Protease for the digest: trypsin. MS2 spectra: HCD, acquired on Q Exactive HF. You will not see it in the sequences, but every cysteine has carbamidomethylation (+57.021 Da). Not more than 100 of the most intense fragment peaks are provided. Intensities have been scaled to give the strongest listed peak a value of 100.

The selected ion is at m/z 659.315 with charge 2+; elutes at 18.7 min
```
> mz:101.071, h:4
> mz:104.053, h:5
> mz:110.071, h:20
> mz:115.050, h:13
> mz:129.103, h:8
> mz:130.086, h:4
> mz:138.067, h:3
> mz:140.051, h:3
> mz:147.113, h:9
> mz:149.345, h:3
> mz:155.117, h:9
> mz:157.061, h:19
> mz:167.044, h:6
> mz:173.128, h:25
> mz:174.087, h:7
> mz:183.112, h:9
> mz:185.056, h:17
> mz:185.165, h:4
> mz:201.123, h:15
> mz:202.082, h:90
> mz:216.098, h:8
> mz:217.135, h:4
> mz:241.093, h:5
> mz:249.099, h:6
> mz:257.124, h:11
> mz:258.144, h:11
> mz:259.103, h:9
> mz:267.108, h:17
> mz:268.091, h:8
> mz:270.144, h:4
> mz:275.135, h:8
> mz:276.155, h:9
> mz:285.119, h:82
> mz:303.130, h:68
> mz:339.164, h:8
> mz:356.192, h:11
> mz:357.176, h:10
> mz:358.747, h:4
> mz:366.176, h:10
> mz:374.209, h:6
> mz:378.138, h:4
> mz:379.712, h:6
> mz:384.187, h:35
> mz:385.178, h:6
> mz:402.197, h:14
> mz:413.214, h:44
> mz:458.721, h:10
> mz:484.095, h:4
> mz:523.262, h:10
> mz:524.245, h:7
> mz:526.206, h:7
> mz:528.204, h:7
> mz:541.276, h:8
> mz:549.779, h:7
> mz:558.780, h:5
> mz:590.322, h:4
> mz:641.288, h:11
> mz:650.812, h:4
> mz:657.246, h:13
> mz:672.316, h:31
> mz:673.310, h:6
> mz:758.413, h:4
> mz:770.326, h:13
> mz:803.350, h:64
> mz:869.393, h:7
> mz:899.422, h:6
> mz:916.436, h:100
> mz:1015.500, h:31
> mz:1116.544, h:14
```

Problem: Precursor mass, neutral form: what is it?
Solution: Mass (neutral) 1316.615 Da, computed as (m/z − 1.00728) × 2.

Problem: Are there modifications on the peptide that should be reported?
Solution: No reportable modification.

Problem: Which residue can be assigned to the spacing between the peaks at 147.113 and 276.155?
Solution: The match is glutamate (E): gap 129.042, residue mass 129.043.

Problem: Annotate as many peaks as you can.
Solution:
147.113	y1
276.155	y2
413.214	y3
541.276	y4
672.316	y5
803.350	y6
916.436	y7
458.721	y7(2+)
1015.500	y8
1116.544	y9
558.780	y9(2+)
202.082	b2
303.130	b3
402.197	b4
129.103	y1-H2O
130.086	y1-NH3
258.144	y2-H2O
523.262	y4-H2O
524.245	y4-NH3
549.779	y9-H2O(2+)
185.056	b2-NH3
285.119	b3-H2O
384.187	b4-H2O
174.087	a2
275.135	a3
650.812	precursor-NH3(2+)
173.128	internal TV-CO
183.112	internal TV-H2O
201.123	internal TV
216.098	internal NT
249.099	internal HE-H2O
267.108	internal HE
526.206	internal MQHE
528.204	internal MMQH
101.071	imm Q
104.053	imm M
110.071	imm H

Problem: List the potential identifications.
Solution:
1) SNTVIMMQHEK	99%

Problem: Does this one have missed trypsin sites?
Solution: No, none.

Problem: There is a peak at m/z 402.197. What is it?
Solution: The ion b4 accounts for m/z 402.197: the first 4 residues (SNTV), charge 1+.

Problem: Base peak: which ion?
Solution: m/z 916.436, ion y7, the last 7 residues (IMMQHEK), charge 1+.